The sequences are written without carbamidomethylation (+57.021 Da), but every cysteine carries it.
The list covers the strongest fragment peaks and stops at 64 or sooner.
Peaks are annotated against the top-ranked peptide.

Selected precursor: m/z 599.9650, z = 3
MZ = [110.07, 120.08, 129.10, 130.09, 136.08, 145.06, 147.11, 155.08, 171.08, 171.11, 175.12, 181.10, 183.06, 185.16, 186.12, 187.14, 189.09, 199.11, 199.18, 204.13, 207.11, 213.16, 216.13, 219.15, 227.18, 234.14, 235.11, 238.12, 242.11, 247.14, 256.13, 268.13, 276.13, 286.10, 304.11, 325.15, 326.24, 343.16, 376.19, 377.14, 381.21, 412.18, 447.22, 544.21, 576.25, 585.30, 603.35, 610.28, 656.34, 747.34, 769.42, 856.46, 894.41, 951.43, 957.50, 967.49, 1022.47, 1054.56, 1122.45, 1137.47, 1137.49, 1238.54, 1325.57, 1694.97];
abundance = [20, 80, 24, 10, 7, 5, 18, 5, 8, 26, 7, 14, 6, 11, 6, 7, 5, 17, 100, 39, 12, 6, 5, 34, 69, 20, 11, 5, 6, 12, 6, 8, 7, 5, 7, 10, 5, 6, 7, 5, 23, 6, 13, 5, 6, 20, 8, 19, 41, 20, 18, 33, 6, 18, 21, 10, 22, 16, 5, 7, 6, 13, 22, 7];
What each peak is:
147.11  y1 +K
204.13  y2 +G
376.19  y4 +GD
447.22  y5 +A
610.28  y6 +Y
747.34  y7 +H
894.41  y8 +F
951.43  y9 +G
1022.47  y10 +A
1137.49  y11 +D
1238.54  y12 +T
1325.57  y13 +S
227.18  b2 +LL
326.24  b3 +V
129.10  y1-H2O
130.09  y1-NH3
186.12  y2-H2O
199.18  a2
171.08  int(ST-H2O)
185.16  int(LV-CO)
189.09  int(ST)
207.11  int(FS-CO)
213.16  int(LV)
219.15  int(VF-CO)
235.11  int(FS)
247.14  int(VF)
276.13  int(AGF)
286.10  int(STD-H2O)
304.11  int(STD)
110.07  imm. H
120.08  imm. F
136.08  imm. Y
Rank 1: LLVFSTDAGFHYAGDGK
Assignment confidence: 99%
PTMs: none; Monoisotopic mass: 1796.8733 Da; Error: -0.1 ppm; Matched intensity: 62%; Backbone bonds with an ion: 14 of 16; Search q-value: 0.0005; Precursor neutral mass: 1796.873 Da; Residues whose order the peaks leave open: G14-D15

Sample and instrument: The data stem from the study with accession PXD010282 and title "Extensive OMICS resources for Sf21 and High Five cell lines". Species listed for the study: Spodoptera frugiperda and Trichoplusia ni. Conditions of this sample: strain: Sf21; material: cells; extract: tryptic peptides, high pH reversed-phase prefractionated; method: MaxQuant Andromeda peak list, HCD FTMS. The proteins had been digested by trypsin. Charge deconvolution was applied to those fragments whose charge was readable.